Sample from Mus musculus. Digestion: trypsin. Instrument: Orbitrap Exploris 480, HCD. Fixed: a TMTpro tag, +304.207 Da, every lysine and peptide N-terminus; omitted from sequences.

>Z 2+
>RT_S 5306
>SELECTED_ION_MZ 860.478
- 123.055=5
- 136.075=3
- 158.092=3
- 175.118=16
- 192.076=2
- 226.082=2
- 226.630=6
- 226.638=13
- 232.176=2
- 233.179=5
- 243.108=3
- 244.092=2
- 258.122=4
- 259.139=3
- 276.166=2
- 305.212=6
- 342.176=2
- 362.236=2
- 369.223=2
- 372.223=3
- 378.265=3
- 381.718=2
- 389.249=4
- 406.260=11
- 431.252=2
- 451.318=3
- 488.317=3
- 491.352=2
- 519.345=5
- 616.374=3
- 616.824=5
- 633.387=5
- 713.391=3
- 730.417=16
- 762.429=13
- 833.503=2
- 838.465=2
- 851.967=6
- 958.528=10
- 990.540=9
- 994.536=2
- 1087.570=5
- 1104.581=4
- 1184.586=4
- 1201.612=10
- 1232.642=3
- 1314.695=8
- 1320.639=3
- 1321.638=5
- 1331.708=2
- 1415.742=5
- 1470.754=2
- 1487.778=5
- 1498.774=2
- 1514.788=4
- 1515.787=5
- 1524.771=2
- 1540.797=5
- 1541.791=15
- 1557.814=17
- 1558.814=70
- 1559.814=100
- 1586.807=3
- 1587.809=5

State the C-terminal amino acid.
That is arginine (R).

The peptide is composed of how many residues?
It has 12 residues.

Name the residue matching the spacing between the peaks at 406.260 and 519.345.
Peak-to-peak difference 113.085; matches leucine or isoleucine (L/I), residue mass 113.084.

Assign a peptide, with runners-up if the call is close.
TINEVENQVLTR (secure, 99%)

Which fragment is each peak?
158.092 y1-NH3 | 175.118 y1 | 259.139 y2-NH3 | 276.166 y2 | 305.212 intact tag | 342.176 NQV internal | 372.223 y3-NH3 | 378.265 a1 | 389.249 y3 | 406.260 b1 | 488.317 y4 | 491.352 a2 | 519.345 b2 | 616.374 y5 | 633.387 b3 | 713.391 y6-NH3 | 730.417 y6 | 762.429 b4 | 851.967 precursor-NH3^2+ | 958.528 y8 | 990.540 b6 | 1087.570 y9 | 1104.581 b7 | 1184.586 y10-NH3 | 1201.612 y10 | 1232.642 b8 | 1314.695 y11 | 1331.708 b9

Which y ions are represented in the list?
y1, y2, y3, y4, y5, y6, y8, y9, y10 and y11.

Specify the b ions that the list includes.
b1, b2, b3, b4, b6, b7, b8 and b9.